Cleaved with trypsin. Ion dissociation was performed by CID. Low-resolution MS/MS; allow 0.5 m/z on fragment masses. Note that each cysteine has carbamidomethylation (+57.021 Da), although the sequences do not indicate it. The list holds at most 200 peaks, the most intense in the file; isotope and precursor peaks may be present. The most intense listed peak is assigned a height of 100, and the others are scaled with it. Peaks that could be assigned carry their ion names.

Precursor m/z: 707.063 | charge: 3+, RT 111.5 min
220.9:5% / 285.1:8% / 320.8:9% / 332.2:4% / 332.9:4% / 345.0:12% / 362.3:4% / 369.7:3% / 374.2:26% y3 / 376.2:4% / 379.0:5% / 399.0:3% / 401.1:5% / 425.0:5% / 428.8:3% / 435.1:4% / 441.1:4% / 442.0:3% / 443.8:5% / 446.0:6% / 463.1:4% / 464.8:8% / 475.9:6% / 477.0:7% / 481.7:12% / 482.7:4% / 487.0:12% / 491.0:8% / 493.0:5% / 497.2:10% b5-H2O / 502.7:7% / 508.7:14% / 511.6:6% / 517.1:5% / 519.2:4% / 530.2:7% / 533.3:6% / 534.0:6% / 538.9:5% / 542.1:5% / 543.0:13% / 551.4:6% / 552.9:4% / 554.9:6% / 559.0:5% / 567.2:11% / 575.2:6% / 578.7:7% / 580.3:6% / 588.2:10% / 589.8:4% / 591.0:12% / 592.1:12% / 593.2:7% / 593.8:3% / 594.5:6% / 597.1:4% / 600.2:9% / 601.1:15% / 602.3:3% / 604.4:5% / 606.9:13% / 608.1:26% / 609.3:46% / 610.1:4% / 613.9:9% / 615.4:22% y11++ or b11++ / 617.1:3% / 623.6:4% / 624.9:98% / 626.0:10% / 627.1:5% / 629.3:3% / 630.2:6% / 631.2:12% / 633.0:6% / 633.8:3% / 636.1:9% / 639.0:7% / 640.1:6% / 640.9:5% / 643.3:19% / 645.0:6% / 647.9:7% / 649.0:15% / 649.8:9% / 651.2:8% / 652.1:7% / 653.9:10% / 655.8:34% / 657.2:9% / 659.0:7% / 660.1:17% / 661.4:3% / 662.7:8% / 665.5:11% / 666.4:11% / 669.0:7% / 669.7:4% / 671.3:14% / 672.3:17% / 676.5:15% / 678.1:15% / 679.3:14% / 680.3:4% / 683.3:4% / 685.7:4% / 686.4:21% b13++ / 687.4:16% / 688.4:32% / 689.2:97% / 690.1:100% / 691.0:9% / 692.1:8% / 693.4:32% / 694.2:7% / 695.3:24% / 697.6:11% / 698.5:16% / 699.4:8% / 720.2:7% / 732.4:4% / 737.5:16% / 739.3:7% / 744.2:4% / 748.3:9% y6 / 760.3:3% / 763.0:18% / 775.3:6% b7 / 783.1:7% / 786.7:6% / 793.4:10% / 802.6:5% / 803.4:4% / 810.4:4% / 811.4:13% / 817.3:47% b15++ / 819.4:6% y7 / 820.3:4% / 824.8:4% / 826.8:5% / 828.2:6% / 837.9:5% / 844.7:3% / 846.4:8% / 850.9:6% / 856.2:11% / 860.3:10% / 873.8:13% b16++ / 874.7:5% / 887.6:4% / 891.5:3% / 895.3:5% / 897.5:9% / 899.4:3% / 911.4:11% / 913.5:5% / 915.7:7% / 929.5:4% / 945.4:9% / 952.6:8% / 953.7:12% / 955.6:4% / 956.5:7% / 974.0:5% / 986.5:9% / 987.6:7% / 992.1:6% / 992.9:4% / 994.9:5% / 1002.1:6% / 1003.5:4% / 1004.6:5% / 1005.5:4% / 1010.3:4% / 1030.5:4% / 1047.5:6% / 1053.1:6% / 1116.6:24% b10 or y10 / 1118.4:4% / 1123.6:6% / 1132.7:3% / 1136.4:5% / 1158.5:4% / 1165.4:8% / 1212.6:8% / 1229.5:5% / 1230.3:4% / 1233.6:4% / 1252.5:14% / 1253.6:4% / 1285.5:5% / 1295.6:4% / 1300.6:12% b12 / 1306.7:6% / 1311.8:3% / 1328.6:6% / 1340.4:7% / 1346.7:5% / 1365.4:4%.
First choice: VDQATLFDLILAANFLNIK 0.60
Neutral mass: 2118.167 Da